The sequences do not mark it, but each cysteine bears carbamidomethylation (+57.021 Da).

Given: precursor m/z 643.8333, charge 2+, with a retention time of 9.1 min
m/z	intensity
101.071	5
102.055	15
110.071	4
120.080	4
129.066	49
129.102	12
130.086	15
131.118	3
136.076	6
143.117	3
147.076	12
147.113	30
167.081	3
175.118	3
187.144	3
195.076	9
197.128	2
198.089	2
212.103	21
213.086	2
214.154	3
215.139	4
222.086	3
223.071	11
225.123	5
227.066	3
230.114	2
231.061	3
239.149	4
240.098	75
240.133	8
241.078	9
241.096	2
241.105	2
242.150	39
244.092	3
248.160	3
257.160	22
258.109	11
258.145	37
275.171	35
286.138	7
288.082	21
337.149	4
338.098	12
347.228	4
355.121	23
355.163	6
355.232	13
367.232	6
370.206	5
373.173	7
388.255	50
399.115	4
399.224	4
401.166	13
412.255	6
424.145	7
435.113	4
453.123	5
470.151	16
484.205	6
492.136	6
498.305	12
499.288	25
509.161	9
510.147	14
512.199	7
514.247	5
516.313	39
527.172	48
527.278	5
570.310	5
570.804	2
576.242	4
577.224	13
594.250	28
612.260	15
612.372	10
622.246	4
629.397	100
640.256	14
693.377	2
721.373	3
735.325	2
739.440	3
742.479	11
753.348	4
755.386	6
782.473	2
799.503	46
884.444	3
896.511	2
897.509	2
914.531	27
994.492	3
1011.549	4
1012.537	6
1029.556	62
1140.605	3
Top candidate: EQDDGILQIQK
Conf.: 99%
Molecular formula: C54H91N15O21
Calculated mass: 1285.6514 Da
Mass error: +0.5 ppm
Share of listed intensity explained: 70%
Bond coverage: 9 of 10
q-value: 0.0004
Measured neutral mass: 1285.652 Da
Order not shown by the fragments: E1-Q2
Fragment annotation:
- 147.113: y1+ +K
- 275.171: y2+ +Q
- 388.255: y3+ +I
- 516.313: y4+ +Q
- 629.397: y5+ +L
- 742.479: y6+ +I
- 799.503: y7+ +G
- 914.531: y8+ +D
- 1029.556: y9+ +D
- 258.109: b2+ +EQ
- 129.102: y1-H2O+
- 130.086: y1-NH3+
- 257.160: y2-H2O+
- 258.145: y2-NH3+
- 498.305: y4-H2O+
- 499.288: y4-NH3+
- 612.372: y5-NH3+
- 782.473: y7-NH3+
- 896.511: y8-H2O+
- 897.509: y8-NH3+
- 1011.549: y9-H2O+
- 1012.537: y9-NH3+
- 570.310: y10-H2O++
- 240.098: b2-H2O+
- 241.078: b2-NH3+
- 355.121: b3-H2O+
- 470.151: b4-H2O+
- 527.172: b5-H2O+
- 640.256: b6-H2O+
- 994.492: b9-H2O+
- 102.055: a1+
- 230.114: a2+
- 214.154: int. LQ-CO
- 231.061: int. DD
- 242.150: int. LQ
- 244.092: int. QD
- 286.138: int. DGI
- 288.082: int. DDG
- 355.232: int. ILQ
- 370.206: int. QIQ
- 399.224: int. DGIL
- 401.166: int. DDGI
- 412.255: int. GILQ
- 101.071: immonium Q

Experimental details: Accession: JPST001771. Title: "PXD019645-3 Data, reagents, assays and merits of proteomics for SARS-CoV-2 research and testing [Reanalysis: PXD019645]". The sample: material: cells. Protease for the digest: trypsin. Note that the instrument was Orbitrap Fusion Lumos.